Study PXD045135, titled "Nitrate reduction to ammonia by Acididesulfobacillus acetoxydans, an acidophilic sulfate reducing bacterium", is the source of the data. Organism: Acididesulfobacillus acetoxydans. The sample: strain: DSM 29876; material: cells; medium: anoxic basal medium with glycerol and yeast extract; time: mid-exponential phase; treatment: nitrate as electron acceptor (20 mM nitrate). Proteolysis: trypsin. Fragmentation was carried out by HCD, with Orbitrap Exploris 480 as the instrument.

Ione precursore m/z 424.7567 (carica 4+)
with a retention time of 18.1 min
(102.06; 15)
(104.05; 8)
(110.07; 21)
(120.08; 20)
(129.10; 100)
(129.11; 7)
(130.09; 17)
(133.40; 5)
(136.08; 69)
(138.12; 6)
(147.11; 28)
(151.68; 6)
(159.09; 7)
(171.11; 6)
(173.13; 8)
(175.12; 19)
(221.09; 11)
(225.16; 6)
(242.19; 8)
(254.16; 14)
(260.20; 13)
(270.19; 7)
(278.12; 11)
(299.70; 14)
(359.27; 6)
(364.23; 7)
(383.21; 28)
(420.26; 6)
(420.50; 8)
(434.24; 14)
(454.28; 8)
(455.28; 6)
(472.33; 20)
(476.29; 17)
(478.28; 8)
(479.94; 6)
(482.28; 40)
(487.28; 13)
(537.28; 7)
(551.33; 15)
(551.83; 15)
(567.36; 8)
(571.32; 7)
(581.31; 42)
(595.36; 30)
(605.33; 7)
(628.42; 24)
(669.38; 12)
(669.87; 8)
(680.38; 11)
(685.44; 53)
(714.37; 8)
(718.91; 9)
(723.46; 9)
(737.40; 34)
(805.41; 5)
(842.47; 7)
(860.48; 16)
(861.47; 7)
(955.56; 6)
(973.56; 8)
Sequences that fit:
1. RPEVLKIDEEKVLK | near certain, 99%
Modifications: none; Chemical formula: C76H134N20O23; Monoisotopic mass: 1694.9931 Da; Cleavages seen: 11 of 13; From protein: Small ribosomal subunit protein bS16 (rpsP, A0A8S0Y430); Protein positions: 45-58; Measured neutral mass: 1694.998 Da; Stretches of unproven order: R1-P2
Peak annotations:
- 102.06: imm E
- 129.10: y1-H2O
- 129.11: a1
- 130.09: y1-NH3
- 147.11: y1
- 242.19: y2-H2O
- 254.16: b2
- 260.20: y2
- 299.70: y5-H2O++
- 359.27: y3
- 364.23: y6-H2O++
- 383.21: b3
- 420.26: prec-H2O++++
- 420.50: prec-NH3++++
- 454.28: a4
- 476.29: b8++
- 478.28: y8-H2O++
- 482.28: b4
- 487.28: y8++
- 551.33: y9++
- 551.83: y9++ M+1
- 567.36: a5
- 595.36: b5
- 605.33: b10++
- 669.38: b11++
- 718.91: b12++
- 723.46: b6
- 842.47: y7-H2O
- 860.48: y7
- 955.56: y8-H2O
- 973.56: y8
Likely interfering peptide: IGVFTSAR [z=2] - b2 171.11, y1 175.12, b3 270.19, y4 434.24, y5 581.31, y6 680.38, y7 737.40